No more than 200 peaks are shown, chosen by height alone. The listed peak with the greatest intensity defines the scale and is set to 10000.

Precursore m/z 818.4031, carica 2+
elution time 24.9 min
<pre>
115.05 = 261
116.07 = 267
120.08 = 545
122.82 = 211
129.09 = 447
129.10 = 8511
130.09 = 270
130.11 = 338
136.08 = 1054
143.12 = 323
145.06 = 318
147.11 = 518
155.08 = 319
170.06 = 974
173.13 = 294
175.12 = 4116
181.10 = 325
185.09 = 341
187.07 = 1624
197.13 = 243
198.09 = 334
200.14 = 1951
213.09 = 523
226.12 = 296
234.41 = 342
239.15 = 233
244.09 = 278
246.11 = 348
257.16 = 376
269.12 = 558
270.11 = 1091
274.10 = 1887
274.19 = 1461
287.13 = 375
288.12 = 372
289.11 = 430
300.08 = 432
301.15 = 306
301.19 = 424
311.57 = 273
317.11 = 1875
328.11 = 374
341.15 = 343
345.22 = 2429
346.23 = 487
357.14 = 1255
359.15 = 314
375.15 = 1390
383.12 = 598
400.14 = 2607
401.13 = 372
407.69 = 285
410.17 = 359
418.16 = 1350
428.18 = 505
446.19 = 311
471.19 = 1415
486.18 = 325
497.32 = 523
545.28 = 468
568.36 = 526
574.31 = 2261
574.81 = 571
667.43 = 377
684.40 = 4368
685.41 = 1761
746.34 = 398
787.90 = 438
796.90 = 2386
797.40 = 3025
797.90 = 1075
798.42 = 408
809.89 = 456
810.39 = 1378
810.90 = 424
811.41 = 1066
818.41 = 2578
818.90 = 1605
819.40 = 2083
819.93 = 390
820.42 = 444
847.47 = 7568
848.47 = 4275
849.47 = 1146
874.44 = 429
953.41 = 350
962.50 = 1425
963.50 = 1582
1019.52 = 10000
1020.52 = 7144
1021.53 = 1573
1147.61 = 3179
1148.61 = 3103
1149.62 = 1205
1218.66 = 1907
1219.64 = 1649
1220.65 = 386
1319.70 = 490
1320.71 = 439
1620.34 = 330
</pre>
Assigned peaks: Y immonium 136.08, b2-H2O 170.06, y1 175.12, internal GE 187.07, internal AK 200.14, y2-NH3 257.16, internal GET-H2O 270.11, y2 274.19, internal GET 288.12, a3 289.11, internal KGD 301.15, internal TAK 301.19, b3 317.11, y3 345.22, y3 13C 346.23, internal GETA 359.15, b4-H2O 400.14, b4 418.16, b5-H2O 471.19, y10²⁺ 574.31, y10²⁺ 13C 574.81, y6 684.40, y6 13C 685.41, precursor-NH3²⁺ 809.89, y7 847.47, y7 13C 848.47, y7 13C2 849.47, y8 962.50, y8 13C 963.50, y9 1019.52, y9 13C 1020.52, y9 13C2 1021.53, y10 1147.61, y10 13C 1148.61, y10 13C2 1149.62, y11 1218.66, y12 1319.70, y12 13C 1320.71
Ranked matches:
* [Carbamyl]-SGETAKGDYPLEAVR (99%)
Mods: carbamylation on the N-terminus
Calculated mass: 1634.7900 Da
Matched intensity: 62%
Bond coverage: 10 of 14
Source protein: Pyruvate kinase PKM (PKM, P14618)
Observed mass: 1634.792 Da
Stretches of unproven order: S1-E3, P10-E12

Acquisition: Organism: Homo sapiens. The spectra were recorded with HCD fragmentation.